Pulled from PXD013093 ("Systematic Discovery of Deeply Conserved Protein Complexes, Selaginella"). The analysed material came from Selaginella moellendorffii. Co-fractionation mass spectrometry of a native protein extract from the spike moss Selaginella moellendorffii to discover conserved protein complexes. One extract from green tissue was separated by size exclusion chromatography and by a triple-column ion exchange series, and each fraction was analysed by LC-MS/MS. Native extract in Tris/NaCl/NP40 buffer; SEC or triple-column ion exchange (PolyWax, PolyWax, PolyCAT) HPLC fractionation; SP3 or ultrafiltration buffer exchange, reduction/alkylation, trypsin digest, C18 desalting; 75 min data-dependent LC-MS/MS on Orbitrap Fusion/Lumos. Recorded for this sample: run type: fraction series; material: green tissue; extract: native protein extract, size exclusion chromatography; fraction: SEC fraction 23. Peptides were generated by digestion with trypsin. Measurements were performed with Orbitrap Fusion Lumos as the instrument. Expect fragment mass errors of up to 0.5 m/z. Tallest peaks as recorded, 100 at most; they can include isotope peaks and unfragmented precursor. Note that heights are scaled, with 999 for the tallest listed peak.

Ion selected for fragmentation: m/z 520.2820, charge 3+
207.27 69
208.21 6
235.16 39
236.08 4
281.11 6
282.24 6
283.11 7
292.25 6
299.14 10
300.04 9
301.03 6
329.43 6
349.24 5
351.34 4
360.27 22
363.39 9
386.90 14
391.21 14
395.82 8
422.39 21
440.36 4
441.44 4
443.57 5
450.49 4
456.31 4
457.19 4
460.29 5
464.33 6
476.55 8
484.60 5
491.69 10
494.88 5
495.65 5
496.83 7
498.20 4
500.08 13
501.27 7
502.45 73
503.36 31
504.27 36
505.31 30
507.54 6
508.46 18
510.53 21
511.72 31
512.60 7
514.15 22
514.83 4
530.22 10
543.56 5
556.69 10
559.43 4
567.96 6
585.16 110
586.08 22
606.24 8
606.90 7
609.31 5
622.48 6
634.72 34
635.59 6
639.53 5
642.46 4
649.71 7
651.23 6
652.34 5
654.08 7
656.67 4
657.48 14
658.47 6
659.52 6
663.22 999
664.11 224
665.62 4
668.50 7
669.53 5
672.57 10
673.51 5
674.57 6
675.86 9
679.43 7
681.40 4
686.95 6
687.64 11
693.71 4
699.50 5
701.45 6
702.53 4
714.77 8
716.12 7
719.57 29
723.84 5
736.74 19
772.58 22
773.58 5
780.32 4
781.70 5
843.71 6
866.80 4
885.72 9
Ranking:
- SFGVGIILDFPHEK (99%)
Modifications: none; Precursor error: +3.2 ppm; Share of listed intensity explained: 52%; Bond coverage: 5 of 13; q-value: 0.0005
Peak labels:
y4	510.53
y6 +DF	772.58
y10^2+	585.16
y11^2+ +V	634.72
y12^2+ +G	663.22
b2 +SF	235.16
y6 M+1	773.58